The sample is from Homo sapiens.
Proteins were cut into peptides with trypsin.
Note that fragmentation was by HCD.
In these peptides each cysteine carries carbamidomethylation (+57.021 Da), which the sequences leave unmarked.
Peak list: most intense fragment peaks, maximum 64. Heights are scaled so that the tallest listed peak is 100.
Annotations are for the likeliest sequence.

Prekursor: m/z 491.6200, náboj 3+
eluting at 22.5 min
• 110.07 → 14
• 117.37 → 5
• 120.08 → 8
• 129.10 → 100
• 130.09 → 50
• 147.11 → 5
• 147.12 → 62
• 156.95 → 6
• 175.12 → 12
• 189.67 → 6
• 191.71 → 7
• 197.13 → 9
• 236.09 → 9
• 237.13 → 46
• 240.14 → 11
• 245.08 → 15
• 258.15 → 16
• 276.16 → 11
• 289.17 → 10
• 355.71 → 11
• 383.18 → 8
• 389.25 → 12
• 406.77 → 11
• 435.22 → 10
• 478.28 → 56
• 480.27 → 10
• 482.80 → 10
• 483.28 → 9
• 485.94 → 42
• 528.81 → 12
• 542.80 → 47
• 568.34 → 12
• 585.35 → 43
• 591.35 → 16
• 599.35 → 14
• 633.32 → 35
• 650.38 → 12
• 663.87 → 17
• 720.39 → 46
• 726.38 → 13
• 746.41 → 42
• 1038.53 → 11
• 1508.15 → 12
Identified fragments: {"b8++": 478.28, "b9++": 542.80, "precursor-NH3+++": 485.94, "y5": 633.32, "b11++": 663.87, "b10++": 599.35, "y11-NH3++": 650.38}
Proposed peptide: (+43.01)-LKKTGRLDELEK (fairly high)
PTMs: carbamylation on the N-terminus
Chemical formula: C63H113N19O21
Calculated mass: 1471.8358 Da
Explained intensity: 24%
Species: Homo sapiens
Order not fixed by the main ion series: L1-L7